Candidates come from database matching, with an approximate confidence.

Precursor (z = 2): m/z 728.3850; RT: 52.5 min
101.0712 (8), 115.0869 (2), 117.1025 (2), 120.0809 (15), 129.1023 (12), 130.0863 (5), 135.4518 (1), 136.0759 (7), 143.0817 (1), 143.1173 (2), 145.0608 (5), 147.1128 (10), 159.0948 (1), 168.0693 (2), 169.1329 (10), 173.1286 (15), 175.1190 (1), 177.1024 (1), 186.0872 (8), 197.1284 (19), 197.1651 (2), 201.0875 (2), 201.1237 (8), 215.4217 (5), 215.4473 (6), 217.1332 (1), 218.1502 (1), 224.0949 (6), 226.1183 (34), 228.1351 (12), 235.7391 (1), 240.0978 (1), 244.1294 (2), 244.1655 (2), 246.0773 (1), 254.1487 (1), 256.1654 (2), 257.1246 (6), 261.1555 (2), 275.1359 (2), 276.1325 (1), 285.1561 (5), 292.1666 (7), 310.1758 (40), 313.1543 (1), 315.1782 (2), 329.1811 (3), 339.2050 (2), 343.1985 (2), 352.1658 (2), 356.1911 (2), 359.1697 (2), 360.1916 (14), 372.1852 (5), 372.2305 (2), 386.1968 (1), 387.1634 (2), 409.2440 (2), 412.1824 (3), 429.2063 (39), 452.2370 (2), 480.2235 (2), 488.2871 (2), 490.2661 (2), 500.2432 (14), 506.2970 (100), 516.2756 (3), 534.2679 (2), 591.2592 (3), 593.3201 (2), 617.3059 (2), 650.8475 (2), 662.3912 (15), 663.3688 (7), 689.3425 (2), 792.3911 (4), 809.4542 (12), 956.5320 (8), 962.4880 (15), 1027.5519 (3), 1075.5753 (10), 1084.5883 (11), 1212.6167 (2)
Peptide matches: {"[Carbamyl]-TVQGAFFGVPVYK": "90%"}
Elemental formula: C70H102N16O18 | Precursor error: -0.2 ppm | Explained intensity: 75% | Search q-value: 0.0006 | Neutral mass: 1454.755 Da | Order not shown by the fragments: G8-V9
Ion assignments: 101.0712 [Imm-Q]; 120.0809 [Imm-F]; 129.1023 [y1-H2O]; 130.0863 [y1-NH3]; 136.0759 [Imm-Y]; 145.0608 [b1]; 147.1128 [y1]; 169.1329 [VP-CO internal]; 186.0872 [QG internal]; 197.1284 [VP internal]; 226.1183 [b2-H2O]; 228.1351 [VQ internal]; 244.1294 [b2]; 254.1487 [GVP internal]; 257.1246 [QGA internal]; 276.1325 [GAF internal]; 285.1561 [VQG internal]; 292.1666 [y2-H2O]; 310.1758 [y2]; 352.1658 [FFG internal]; 356.1911 [VQGA internal]; 360.1916 [PVY internal]; 372.1852 [b3]; 409.2440 [y3]; 412.1824 [b4-NH3]; 429.2063 [b4]; 488.2871 [y4-H2O]; 500.2432 [b5]; 506.2970 [y4]; 662.3912 [y6]; 809.4542 [y7]; 956.5320 [y8]; 1027.5519 [y9]; 1084.5883 [y10]

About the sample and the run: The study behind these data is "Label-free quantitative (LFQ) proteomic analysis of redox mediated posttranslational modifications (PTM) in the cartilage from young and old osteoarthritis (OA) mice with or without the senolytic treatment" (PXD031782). Sample species: Mus musculus. Conditions of this sample: strain: C57BL/6; material: knee joint cartilage; health: osteoarthritis (anterior cruciate ligament transection). The digesting enzyme was trypsin. Instrument | Q Exactive HF.